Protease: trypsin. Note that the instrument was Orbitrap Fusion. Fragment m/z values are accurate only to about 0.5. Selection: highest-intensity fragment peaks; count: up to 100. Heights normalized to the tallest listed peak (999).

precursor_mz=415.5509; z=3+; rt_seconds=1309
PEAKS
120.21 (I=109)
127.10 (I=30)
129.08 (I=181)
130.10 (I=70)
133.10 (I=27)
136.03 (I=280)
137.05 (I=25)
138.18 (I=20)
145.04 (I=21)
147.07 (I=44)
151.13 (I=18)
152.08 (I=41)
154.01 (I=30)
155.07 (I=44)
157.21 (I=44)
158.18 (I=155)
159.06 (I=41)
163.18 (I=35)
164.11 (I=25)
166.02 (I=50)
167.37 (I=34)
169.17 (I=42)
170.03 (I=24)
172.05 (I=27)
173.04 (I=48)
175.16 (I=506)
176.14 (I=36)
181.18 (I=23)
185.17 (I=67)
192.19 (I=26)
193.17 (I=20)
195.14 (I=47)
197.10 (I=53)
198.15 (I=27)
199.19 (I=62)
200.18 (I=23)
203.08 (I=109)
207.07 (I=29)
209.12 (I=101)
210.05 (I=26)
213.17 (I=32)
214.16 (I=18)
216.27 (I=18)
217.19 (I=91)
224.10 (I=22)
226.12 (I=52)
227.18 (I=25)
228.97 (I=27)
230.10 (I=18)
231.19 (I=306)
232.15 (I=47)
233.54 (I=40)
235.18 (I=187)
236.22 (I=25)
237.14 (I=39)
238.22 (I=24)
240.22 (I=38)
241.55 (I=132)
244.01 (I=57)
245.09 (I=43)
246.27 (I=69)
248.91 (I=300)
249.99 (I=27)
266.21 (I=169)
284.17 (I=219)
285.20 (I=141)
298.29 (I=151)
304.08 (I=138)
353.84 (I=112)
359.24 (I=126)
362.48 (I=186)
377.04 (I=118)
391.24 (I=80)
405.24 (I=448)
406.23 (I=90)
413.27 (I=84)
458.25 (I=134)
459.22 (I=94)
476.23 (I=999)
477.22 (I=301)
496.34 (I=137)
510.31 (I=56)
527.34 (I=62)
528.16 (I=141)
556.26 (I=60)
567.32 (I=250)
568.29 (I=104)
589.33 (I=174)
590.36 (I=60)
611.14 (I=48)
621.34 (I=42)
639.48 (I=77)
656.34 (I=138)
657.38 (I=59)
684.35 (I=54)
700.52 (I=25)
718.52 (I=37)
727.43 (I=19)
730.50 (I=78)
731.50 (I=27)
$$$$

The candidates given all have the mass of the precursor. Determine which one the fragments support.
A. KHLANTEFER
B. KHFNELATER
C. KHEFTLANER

Choice B (KHFNELATER). A count of matched b and y ions gives 5 for A, 15 for B and 7 for C.

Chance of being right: 99%
Assigned peaks: y1 +R (175.16) | y2 +E (304.08) | y3 +T (405.24) | y3++ (203.08) | y4 +A (476.23) | y5 +L (589.33) | b2 +KH (266.21) | b3 +F (413.27) | b4 +N (527.34) | b5 +E (656.34) | y4-H2O (458.25) | b4-NH3 (510.31) | Imm-F (120.21) | y3 13C (406.23) | y4 13C (477.22) | y5 13C (590.36) | b5 13C (657.38)